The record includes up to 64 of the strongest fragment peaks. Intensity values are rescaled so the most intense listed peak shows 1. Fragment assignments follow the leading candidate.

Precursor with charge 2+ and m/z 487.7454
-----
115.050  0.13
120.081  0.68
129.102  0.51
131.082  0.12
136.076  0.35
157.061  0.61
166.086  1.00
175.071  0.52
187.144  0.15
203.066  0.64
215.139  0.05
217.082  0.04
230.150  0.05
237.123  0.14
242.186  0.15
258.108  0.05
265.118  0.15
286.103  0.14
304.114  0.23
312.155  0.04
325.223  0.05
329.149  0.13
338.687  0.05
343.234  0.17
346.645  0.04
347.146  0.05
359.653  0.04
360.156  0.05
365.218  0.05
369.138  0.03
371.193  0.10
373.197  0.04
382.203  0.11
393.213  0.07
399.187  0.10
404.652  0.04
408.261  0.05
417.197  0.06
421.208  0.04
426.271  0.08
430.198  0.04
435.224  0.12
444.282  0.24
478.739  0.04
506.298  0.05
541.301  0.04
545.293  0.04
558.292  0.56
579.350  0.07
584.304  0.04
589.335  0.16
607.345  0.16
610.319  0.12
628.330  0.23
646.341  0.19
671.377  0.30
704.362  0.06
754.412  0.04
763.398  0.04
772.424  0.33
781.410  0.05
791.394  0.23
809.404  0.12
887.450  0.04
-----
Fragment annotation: immonium F 120.08 | immonium Y 136.08 | y(1) 166.09 | a(2) 175.07 | internal-TL-CO 187.14 | b(2) 203.07 | internal-TL 215.14 | internal-DT 217.08 | internal-KT 230.15 | internal-TY-CO 237.12 | internal-LK 242.19 | internal-TY 265.12 | b(3)-H2O 286.10 | b(3) 304.11 | internal-TLK-H2O 325.22 | y(2) 329.15 | internal-TLK 343.23 | internal-KTY 393.21 | b(4)-H2O 399.19 | b(4) 417.20 | y(3) 430.20 | y(7)-H2O^2+ 435.22 | internal-TLKT 444.28 | prec-H2O^2+ 478.74 | internal-LKTY 506.30 | b(5) 545.29 | y(4) 558.29 | b(6)-H2O 628.33 | b(6) 646.34 | y(5) 671.38 | y(6)-H2O 754.41 | y(6) 772.42 | a(7) 781.41 | b(7)-H2O 791.39 | b(7) 809.40 | y(7) 887.45
Peptide call: SDTLKTYF
Chance of being right: 99%
Modifications: none
Calculated mass: 973.4757 Da
Precursor mass error: +0.6 ppm
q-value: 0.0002
Source protein: Programmed cell death protein 10 (PDCD10, Q9BUL8)
Position in protein: 175-182
Organism: Homo sapiens
Stretches of unproven order: none

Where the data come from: Sample species: Homo sapiens. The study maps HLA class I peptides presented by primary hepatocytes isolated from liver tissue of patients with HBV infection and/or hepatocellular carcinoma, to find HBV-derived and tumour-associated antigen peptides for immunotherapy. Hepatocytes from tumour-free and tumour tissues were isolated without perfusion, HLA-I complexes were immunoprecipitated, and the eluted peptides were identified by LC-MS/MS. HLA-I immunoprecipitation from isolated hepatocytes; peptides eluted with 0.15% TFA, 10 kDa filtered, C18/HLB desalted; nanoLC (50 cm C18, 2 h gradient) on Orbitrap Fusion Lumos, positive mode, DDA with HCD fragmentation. Recorded for this sample: extract: HLA-I bound peptides (immunoprecipitation). No protease step here; the peptides were measured undigested. MS2 spectra: HCD, acquired on Orbitrap Fusion Lumos.